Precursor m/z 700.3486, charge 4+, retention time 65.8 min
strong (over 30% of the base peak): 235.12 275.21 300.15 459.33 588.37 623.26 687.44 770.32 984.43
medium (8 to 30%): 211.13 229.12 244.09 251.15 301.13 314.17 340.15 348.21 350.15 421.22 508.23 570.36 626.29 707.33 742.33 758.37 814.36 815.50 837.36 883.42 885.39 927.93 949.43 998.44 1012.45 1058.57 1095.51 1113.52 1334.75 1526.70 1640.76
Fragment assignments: 275.21 y2 +KK, 459.33 y4 +AI, 588.37 y5 +E, 687.44 y6 +V, 815.50 y7 +Q, 1058.57 y9 +NE, 1334.75 y11 +YL, 837.36 b7, 984.43 b8 +F, 814.36 b13++, 927.93 b15++ +LN, 570.36 y5-H2O, 229.12 int. VE, 235.12 int. PH, 251.15 int. HL, 300.15 int. VEA, 301.13 int. HY, 348.21 int. PHL, 350.15 int. DPH, 508.23 int. PHLC(cam), 623.26 int. PHLC(cam)D
Top candidate: VDPHLC(cam)DFLETHYLNEQVEAIKK, 99%
Mass error: -3.3 ppm | Share of listed intensity explained: 67%

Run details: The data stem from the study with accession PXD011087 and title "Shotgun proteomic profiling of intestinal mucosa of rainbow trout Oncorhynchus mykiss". This one is from Oncorhynchus mykiss. Peptides were generated by digestion with trypsin. Mass spectrometer: TripleTOF 5600.